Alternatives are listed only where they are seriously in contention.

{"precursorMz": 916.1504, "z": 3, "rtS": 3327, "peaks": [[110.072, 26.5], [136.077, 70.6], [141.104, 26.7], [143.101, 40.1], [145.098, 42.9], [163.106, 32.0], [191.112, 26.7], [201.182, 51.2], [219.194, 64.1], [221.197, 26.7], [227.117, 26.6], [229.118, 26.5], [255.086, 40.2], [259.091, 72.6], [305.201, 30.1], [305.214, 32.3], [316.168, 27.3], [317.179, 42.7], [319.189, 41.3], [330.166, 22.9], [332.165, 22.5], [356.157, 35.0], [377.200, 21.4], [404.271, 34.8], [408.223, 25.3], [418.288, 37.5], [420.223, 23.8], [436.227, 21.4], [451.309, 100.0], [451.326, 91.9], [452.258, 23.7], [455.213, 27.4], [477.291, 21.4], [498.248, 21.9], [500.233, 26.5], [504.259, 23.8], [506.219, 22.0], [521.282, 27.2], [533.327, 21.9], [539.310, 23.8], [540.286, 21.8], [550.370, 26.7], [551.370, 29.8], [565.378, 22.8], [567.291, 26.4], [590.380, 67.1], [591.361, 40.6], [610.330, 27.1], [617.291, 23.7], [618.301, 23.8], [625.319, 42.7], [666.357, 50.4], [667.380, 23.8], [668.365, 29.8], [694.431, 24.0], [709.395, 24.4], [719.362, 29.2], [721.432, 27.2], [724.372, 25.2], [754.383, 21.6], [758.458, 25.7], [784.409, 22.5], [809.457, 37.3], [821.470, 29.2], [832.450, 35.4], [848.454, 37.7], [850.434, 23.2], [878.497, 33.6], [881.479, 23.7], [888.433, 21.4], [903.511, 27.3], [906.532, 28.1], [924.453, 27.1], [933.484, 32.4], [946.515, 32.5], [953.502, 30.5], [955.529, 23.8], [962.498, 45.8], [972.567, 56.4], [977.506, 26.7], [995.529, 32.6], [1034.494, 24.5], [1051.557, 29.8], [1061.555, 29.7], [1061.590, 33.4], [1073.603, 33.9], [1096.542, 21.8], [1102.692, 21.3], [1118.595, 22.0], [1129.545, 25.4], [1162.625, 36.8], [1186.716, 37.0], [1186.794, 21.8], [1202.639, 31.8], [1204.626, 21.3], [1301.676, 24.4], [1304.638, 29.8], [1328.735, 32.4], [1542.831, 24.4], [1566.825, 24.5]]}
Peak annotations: nothing assigned
Match: unidentified

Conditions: Material from Arachis hypogaea was analysed. Recorded for this sample: run type: fraction series; material: shell; extract: high-pH reversed-phase peptide fraction; itraq channels: mixed treatment conditions. Digest: trypsin. Data acquired on TripleTOF 5600.